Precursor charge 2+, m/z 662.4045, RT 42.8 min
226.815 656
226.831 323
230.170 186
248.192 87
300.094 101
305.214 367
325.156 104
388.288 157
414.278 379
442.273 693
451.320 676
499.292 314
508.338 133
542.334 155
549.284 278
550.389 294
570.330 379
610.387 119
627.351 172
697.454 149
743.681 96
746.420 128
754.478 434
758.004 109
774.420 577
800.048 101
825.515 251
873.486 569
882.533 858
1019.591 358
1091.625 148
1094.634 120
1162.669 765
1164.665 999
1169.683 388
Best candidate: [+304.2071]-HGAGFVK[+304.2071] (prob. 99%)
Mods: a TMTpro tag on the N-terminus and a TMTpro tag on K7
Chemical formula: C49[13C]14H100N12[15N]4O14
Calculated monoisotopic mass: 1322.7956 Da
Explained intensity: 55%
Cleavages seen: 6 of 6
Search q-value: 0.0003
Species: Bdellovibrio bacteriovorus
Measured neutral mass: 1322.794 Da
Order taken from the database: none
Fragment assignments: y6 at 882.533; b1 at 442.273; y1 at 451.320; b5 at 774.420; b6 at 873.486; y4 at 754.478; a1 at 414.278; b3 at 570.330; whole tag at 305.214; b2 at 499.292; y2 at 550.389; y5 at 825.515; b4 at 627.351; a3 at 542.334; y3 at 697.454; a5 at 746.420

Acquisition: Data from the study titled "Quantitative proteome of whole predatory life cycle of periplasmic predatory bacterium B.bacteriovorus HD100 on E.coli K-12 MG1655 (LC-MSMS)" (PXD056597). Sample organism: Bdellovibrio bacteriovorus HD100. Sample conditions: strain: HD100 and K-12 MG1655; material: cell pellet; genotype: wild type; medium: Ca/HEPES buffer. Digest: trypsin. Spectra from Orbitrap Fusion Lumos.